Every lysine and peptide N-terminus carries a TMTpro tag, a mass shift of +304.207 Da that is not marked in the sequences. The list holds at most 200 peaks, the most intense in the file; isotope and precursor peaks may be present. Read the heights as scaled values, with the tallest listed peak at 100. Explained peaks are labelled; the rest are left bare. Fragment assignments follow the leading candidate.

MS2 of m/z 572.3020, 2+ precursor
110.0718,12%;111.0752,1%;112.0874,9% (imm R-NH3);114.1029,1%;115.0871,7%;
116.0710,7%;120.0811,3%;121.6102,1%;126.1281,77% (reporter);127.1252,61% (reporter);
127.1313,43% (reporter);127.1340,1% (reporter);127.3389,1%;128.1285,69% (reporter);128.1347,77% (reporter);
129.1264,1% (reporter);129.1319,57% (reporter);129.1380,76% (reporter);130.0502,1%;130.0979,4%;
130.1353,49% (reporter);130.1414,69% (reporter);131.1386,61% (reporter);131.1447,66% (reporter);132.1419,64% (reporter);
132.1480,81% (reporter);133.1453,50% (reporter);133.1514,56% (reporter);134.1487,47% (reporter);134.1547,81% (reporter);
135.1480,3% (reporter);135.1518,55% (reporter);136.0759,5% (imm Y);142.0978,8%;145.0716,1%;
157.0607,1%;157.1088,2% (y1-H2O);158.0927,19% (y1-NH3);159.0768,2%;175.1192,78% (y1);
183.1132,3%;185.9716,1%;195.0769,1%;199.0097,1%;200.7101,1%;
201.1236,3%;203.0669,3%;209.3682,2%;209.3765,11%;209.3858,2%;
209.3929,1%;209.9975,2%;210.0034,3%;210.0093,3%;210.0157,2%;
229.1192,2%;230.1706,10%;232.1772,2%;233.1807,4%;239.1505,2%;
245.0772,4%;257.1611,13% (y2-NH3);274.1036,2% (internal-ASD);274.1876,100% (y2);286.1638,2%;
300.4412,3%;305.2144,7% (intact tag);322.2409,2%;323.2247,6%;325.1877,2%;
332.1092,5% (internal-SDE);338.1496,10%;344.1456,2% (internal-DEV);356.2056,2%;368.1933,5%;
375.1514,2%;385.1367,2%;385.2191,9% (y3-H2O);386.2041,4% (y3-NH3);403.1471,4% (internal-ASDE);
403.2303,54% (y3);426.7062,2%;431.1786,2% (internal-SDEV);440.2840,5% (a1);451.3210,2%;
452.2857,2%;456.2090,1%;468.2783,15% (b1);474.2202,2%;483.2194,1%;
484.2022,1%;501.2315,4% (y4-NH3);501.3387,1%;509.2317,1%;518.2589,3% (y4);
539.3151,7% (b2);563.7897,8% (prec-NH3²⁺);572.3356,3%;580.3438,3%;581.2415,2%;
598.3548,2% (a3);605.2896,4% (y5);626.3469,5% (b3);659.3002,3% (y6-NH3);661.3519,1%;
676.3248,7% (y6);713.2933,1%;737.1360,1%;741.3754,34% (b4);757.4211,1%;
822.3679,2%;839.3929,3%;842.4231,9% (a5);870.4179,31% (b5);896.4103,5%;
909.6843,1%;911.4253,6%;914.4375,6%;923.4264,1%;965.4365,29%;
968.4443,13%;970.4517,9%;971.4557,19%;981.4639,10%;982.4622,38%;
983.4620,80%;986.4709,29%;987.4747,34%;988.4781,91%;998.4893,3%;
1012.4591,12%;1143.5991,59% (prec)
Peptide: YASDEVR - 99%
Chemical formula: C43[13C]7H79N11[15N]2O17; Precursor error: +0.2 ppm; Bonds covered: 6 of 6; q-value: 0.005

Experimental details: Source organism: Homo sapiens. The protease used was trypsin. Recorded on Q Exactive HF-X. These are deconvoluted peaks, so an ion of higher charge, the precursor included, can appear at its 1+ m/z.